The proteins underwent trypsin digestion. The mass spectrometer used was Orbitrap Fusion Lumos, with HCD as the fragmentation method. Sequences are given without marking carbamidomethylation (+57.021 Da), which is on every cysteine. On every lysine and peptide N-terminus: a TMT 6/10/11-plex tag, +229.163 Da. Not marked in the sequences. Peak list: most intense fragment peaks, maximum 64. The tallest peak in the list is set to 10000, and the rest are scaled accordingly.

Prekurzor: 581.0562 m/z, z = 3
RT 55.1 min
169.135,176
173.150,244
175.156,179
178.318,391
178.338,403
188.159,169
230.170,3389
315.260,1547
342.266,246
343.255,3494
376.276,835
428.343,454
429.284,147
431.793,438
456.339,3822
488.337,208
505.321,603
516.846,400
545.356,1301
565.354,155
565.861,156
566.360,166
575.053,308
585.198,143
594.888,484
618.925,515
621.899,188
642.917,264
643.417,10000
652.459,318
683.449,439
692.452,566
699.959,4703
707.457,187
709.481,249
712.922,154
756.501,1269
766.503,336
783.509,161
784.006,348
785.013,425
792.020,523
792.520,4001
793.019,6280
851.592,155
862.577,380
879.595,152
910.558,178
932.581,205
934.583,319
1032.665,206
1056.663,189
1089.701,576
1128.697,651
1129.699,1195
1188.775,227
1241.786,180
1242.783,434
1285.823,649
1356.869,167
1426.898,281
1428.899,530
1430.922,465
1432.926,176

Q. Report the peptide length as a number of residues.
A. Peptide length = 10 residues.

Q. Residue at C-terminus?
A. K (lysine).

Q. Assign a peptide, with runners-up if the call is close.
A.
* ILPVGGIKEK [high]

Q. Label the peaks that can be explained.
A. y1 (376.276) | y2 (505.321) | y3 (862.577) | y3++ (431.793) | y4++ (488.337) | y5++ (516.846) | y6 (1089.701) | y6++ (545.356) | y7 (1188.775) | y7++ (594.888) | y8 (1285.823) | y8++ (643.417) | y9++ (699.959) | b1 (343.255) | b2 (456.339) | b4 (652.459) | b5 (709.481) | b6 (766.503) | b7 (879.595) | b8++ (618.925) | b9++ (683.449) | a1 (315.260) | a2 (428.343) | a7 (851.592) | prec-H2O+++ (575.053) | whole tag (230.170)

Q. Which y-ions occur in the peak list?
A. y1, y2, y3, y4, y5, y6, y7, y8 and y9.

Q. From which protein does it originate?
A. Lon protease homolog, mitochondrial (LONP1, P36776), residues 889 to 898.

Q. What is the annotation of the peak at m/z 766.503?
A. For m/z 766.503, the assignment is b6: the first 6 residues (ILPVGG), charge 1+.

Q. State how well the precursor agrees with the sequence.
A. With a calculated m/z of 581.0567, the error comes to -0.8 ppm.